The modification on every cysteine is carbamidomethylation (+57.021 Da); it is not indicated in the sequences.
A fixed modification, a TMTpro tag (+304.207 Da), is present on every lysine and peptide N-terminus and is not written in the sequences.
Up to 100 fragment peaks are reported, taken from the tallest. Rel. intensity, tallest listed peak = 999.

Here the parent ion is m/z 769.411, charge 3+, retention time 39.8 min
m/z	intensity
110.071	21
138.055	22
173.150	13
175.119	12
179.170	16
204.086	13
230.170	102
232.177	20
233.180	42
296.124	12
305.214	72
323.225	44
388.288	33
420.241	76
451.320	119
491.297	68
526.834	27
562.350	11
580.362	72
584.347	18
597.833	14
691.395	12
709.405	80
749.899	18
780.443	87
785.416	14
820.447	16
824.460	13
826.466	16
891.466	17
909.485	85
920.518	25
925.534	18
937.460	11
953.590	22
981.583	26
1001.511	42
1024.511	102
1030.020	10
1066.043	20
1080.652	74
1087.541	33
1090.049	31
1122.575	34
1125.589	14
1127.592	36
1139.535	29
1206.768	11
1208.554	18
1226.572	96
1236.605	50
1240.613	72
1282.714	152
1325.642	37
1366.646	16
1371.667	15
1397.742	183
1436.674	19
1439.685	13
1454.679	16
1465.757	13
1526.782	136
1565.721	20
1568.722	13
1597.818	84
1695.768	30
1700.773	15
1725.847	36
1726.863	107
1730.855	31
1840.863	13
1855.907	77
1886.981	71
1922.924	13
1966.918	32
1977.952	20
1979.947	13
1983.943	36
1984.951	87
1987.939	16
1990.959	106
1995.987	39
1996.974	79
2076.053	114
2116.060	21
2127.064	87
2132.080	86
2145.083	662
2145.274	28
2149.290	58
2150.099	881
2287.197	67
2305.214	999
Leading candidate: DKEVSDDEAEEK (confidence 99%)
Elemental formula: C79[13C]21H163N17[15N]6O37
Calculated monoisotopic mass: 2305.2107 Da
Explained intensity: 30%
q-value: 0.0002
Order not fixed by the main ion series: none
Annotation:
305.214 → cleaved tag
420.241 → b1+
451.320 → y1+
491.297 → b3++
562.350 → y2-H2O+
580.362 → y2+
584.347 → b5++
691.395 → y3-H2O+
709.405 → y3+
780.443 → y4+
891.466 → y5-H2O+
909.485 → y5+
953.590 → a3+
981.583 → b3+
1024.511 → y6+
1080.652 → b4+
1139.535 → y7+
1208.554 → y8-H2O+
1226.572 → y8+
1282.714 → b6+
1325.642 → y9+
1397.742 → b7+
1436.674 → y10-H2O+
1454.679 → y10+
1526.782 → b8+
1597.818 → b9+
1726.863 → b10+
1855.907 → b11+
1886.981 → y11+

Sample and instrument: The material is from Rattus norvegicus. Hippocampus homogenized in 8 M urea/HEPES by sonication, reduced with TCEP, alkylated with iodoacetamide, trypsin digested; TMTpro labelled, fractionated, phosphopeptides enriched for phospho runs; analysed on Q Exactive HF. Sample details: material: hippocampus; time: young adult (8 weeks old at start); tmt mix: ethanol gavage and water gavage rats; fraction: 12. The protease here was trypsin. Measured on Q Exactive HF.